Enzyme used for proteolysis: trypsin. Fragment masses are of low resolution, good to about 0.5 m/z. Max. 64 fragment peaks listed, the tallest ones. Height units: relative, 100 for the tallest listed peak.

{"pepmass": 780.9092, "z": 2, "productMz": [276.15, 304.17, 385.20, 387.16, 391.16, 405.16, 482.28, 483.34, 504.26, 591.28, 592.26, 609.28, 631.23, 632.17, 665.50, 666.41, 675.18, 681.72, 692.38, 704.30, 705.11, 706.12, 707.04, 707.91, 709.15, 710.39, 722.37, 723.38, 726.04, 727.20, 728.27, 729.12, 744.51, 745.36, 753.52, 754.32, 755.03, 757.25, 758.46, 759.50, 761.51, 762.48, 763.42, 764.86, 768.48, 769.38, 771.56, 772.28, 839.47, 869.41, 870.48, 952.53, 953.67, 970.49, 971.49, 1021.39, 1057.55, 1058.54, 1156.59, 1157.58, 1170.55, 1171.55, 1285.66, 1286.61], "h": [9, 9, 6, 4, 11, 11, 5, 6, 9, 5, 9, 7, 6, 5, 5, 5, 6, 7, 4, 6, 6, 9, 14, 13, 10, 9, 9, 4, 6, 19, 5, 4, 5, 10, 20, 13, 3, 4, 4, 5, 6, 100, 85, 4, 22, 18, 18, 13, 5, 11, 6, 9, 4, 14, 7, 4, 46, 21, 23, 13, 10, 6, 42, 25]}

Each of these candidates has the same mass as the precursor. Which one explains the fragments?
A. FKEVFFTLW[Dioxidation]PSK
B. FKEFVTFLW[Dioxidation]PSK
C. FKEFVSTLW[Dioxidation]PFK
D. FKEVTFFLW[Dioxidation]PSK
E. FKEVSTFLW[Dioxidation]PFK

E, sequence FKEVSTFLW[Dioxidation]PFK. Matching b and y ions: 9 for A, 6 for B, 12 for C, 8 for D and 18 for E.

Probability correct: 0.90
Annotated peaks: y3 (391.16) | y4 (609.28) | y5 (722.37) | y6 (869.41) | y7 (970.49) | y8 (1057.55) | y9 (1156.59) | y10 (1285.66) | b2 (276.15) | b3 (405.16) | b4 (504.26) | b6 (692.38) | b7 (839.47) | b8 (952.53) | b9 (1170.55) | y4-NH3 (592.26) | y5-H2O (704.30) | b3-H2O (387.16) | y5 M+1 (723.38) | y6 M+1 (870.48) | b8 M+1 (953.67) | y7 M+1 (971.49) | y8 M+1 (1058.54) | y9 M+1 (1157.58) | b9 M+1 (1171.55) | y10 M+1 (1286.61)